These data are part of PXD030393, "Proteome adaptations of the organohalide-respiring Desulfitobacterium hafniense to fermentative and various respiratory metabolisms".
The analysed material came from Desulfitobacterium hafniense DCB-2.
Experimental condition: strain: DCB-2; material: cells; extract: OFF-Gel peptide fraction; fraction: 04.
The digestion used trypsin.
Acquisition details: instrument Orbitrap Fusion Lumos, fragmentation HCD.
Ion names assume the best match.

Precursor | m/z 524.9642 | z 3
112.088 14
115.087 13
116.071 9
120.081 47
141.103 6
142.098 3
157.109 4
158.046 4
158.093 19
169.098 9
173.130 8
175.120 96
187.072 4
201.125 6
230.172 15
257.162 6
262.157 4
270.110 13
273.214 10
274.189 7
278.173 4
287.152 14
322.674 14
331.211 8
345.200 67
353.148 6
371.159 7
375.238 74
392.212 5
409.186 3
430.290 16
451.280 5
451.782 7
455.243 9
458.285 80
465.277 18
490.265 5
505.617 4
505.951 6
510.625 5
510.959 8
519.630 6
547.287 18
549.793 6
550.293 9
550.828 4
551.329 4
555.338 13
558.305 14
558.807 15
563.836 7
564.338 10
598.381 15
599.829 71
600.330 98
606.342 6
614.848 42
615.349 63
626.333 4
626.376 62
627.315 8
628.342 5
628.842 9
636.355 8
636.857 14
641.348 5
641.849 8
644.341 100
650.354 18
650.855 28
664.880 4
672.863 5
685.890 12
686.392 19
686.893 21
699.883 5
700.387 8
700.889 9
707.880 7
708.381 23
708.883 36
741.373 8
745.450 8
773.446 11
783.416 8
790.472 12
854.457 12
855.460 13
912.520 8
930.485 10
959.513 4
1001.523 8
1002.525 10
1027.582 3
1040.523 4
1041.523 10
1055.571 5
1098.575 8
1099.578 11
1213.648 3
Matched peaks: 175.120 y1; 274.189 y2; 375.238 y3; 490.265 y4; 547.287 y5; 644.341 y6; 322.674 y6 2+; 558.305 y10 2+; 614.848 y11 2+; 345.200 b1; 458.285 b2; 555.338 b3; 626.376 b4; 773.446 b5; 465.277 b6 2+; 599.829 b9 2+; 650.354 b10 2+; 699.883 b11 2+; 157.109 y1-H2O; 158.093 y1-NH3; 257.162 y2-NH3; 626.333 y6-H2O; 627.315 y6-NH3; 783.416 y7-NH3; 392.212 y7-NH3 2+; 930.485 y8-NH3; 1001.523 y9-NH3; 1098.575 y10-NH3; 549.793 y10-NH3 2+; 912.520 b6-NH3; 641.348 b10-H2O 2+; 430.290 a2; 598.381 a4; 745.450 a5; 141.103 internal PA-CO; 169.098 internal PA; 173.130 internal TV-CO; 201.125 internal TV; 270.110 internal PGD; 371.159 internal PGDT; 112.088 immonium R-NH3; 120.081 immonium F; 230.172 tag ion; 558.807 y10 2+ isotope; 600.330 b9 2+ isotope; 641.849 b10-H2O 2+ isotope; 650.855 b10 2+ isotope; 700.387 b11 2+ isotope; 700.889 b11 2+ 2nd isotope; 1099.578 y10-NH3 isotope
Putative peptide: (+229.16)-DLPAFRPGDTVR (0.99)
Theoretical neutral mass: 1571.8623 Da | Mass error: +5.4 ppm | Measured neutral mass: 1571.871 Da | Order not fixed by the main ion series: none